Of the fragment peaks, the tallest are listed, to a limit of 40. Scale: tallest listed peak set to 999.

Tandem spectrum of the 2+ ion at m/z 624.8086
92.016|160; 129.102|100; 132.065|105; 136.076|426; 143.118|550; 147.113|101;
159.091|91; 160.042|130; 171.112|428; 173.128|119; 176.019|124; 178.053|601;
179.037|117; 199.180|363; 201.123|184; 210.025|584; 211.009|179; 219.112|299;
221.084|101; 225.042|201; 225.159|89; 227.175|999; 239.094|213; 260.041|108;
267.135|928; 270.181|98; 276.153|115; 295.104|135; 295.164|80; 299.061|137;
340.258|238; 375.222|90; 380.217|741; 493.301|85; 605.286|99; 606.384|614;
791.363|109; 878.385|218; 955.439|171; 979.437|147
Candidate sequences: {"GLVTSWDDVEK": 0.99}
Chemical formula: C55H85N13O20
Monoisotopic mass: 1247.6034 Da
Precursor mass error: -0.6 ppm
Share of listed intensity explained: 22%
Cleavages seen: 8 of 10
Source protein: Actin-related protein T2 (Actrt2, Q9D9L5)
Location: 78-88
Observed mass: 1247.603 Da
Peaks accounted for: y1 +K at 147.113, y2 +E at 276.153, y3 +V at 375.222, y5 +DD at 605.286, y6 +W at 791.363, y7 +S at 878.385, y8 +T at 979.437, b2 +GL at 171.112, b3 +V at 270.181, y1-H2O at 129.102, b9-H2O at 955.439, a2 at 143.118, immonium W at 159.091

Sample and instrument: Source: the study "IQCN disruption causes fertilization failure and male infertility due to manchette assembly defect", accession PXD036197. The sample was prepared from Mus musculus. The proteins had been digested by trypsin. What were the spectra measured on? Q Exactive HF. Multiply charged fragments may be listed at their singly charged m/z, since the data were charge-deconvoluted.